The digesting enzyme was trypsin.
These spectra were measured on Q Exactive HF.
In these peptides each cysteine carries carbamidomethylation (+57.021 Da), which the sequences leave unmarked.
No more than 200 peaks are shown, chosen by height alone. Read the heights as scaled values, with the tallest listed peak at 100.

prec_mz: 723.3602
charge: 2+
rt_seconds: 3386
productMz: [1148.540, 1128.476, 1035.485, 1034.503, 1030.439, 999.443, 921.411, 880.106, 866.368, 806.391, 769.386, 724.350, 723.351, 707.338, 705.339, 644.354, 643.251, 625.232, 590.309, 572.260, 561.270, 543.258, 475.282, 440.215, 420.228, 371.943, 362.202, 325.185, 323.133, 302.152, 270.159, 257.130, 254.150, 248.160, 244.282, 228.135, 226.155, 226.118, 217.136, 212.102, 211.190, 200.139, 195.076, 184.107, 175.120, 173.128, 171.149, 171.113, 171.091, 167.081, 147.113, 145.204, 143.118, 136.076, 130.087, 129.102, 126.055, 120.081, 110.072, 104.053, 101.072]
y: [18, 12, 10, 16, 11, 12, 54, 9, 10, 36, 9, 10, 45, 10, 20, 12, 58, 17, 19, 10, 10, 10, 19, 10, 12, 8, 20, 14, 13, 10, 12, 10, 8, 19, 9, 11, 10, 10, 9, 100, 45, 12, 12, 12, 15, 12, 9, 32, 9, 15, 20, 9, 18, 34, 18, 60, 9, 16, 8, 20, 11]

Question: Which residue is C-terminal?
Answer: Lysine (K)

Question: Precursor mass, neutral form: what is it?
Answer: The calculation (m/z − 1.00728) × 2 returns 1444.706 Da.

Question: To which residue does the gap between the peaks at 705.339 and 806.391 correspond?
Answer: The observed gap, 101.052, agrees with the residue mass of threonine (T), 101.048.

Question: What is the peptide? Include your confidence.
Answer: LSPNIDTN[Deamidated]DLNTK (prob. 0.99)

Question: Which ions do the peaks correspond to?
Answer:
- 129.102: y1-H2O
- 130.087: y1-NH3
- 147.113: y1
- 173.128: a2
- 248.160: y2
- 325.185: internal PNI
- 362.202: y3
- 440.215: internal PNID
- 475.282: y4
- 590.309: y5
- 705.339: y6
- 806.391: y7
- 921.411: y8
- 1034.503: y9
- 1148.540: y10

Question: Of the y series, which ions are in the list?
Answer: y1, y2, y3, y4, y5, y6, y7, y8, y9 and y10.